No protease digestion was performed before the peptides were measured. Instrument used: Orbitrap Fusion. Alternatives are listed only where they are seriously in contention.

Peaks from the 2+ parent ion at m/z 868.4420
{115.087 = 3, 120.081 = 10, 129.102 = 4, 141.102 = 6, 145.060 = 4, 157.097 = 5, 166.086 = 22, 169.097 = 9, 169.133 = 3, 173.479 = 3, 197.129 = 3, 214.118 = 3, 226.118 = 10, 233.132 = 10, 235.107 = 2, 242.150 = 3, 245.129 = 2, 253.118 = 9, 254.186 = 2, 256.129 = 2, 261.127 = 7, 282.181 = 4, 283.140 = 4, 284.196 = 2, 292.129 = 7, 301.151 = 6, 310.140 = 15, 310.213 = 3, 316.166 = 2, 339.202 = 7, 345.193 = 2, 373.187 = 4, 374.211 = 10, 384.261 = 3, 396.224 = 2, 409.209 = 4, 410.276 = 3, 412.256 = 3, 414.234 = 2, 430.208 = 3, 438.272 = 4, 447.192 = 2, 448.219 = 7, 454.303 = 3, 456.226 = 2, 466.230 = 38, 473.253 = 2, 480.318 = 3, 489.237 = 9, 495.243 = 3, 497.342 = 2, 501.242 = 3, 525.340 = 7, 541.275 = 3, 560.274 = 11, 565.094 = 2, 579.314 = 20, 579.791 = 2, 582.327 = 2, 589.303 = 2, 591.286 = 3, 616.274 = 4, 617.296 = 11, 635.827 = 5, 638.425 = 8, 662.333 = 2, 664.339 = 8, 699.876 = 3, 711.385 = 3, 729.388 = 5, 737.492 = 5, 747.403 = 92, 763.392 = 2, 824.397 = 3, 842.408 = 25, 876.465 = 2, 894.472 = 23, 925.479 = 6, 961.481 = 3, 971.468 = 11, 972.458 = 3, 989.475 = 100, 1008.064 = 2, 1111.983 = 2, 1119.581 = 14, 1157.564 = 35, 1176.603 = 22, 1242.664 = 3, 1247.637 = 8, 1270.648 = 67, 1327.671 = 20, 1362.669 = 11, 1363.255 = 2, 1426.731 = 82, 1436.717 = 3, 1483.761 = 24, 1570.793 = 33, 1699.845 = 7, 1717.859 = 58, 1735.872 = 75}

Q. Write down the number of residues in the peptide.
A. It contains 17 residues.

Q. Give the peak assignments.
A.
166.086 y1 +F
253.118 y2 +S
310.140 y3 +G
409.209 y4 +V
466.230 y5 +G
579.314 y6 +I
747.403 y8 +PA
894.472 y9 +F
1119.581 y11 +PQ
1176.603 y12 +G
1247.637 y13 +A
1362.669 y14 +D
261.127 b2 +M(ox)L
374.211 b3 +L
489.237 b4 +D
560.274 b5 +A
617.296 b6 +G
842.408 b8 +PQ
989.475 b9 +F
1157.564 b11 +PA
1270.648 b12 +I
1327.671 b13 +G
1426.731 b14 +V
1483.761 b15 +G
1570.793 b16 +S
235.107 y2-H2O
292.129 y3-H2O
448.219 y5-H2O
729.388 y8-H2O
876.465 y9-H2O
197.129 b2-CH4SO
310.213 b3-CH4SO
824.397 b8-H2O
925.479 b9-CH4SO
971.468 b9-H2O
972.458 b9-NH3
233.132 a2
589.303 a6
961.481 a9
1735.872 prec
129.102 internal GV-CO
141.102 internal PA-CO
145.060 internal GS
157.097 internal GV
169.097 internal PA
214.118 internal GVG
226.118 internal PQ
242.150 internal AIG
245.129 internal FP
282.181 internal PAI
283.140 internal GPQ
301.151 internal GVGS
316.166 internal FPA
339.202 internal PAIG
373.187 internal PQF
430.208 internal GPQF
438.272 internal PAIGV
541.275 internal PQFPA
120.081 immonium F

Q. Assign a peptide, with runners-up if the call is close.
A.
1. M(ox)LLDAGPQFPAIGVGSF	firm, 99%